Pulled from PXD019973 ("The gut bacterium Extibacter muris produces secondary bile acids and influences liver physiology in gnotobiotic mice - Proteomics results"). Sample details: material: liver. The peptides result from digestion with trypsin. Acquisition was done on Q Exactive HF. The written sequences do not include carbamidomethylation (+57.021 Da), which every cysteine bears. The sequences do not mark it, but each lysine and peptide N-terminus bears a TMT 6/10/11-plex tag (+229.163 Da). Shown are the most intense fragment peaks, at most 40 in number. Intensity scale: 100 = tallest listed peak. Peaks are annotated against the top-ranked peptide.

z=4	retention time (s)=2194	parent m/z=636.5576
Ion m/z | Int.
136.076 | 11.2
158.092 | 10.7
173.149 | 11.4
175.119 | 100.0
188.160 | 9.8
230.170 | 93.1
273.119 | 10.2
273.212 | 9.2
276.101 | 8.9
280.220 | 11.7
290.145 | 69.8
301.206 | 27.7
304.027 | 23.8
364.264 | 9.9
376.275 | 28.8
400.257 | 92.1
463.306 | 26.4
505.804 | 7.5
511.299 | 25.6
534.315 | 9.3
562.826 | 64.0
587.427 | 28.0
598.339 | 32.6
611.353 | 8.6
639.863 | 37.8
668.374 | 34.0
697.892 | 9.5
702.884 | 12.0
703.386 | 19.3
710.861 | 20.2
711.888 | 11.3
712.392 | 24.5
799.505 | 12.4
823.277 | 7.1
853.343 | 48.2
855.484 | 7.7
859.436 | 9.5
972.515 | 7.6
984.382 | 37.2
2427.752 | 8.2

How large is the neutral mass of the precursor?
Taking the proton mass 1.00728 off the m/z and then multiplying by 4 gives 2542.201 Da.

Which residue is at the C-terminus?
The residue is arginine (R).

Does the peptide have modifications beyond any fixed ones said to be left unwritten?
No, there is none to report.

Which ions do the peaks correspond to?
y1 +R at 175.12 | y2 +D at 290.15 | y8 at 853.34 | y9 +M at 984.38 | b1 +K at 587.43 | b3 +PD at 799.51 | b3++ at 400.26 | b6++ +GPG at 505.80 | b7++ +G at 534.32 | b8++ +G at 562.83 | b9++ +P at 611.35 | b10++ +G at 639.86 | b11++ +G at 668.37 | b12++ +S at 711.89 | y1-NH3 at 158.09 | y2-NH3 at 273.12 | b12-H2O++ at 702.88 | immonium Y at 136.08 | intact tag at 230.17 | b12-H2O++ 13C at 703.39

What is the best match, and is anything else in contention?
1. KPDGPGGGPGGSHMGGNYGDDR (99%)

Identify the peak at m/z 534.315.
Ion b7++ is the peak at m/z 534.315: the first 7 residues (KPDGPGG), charge 2+.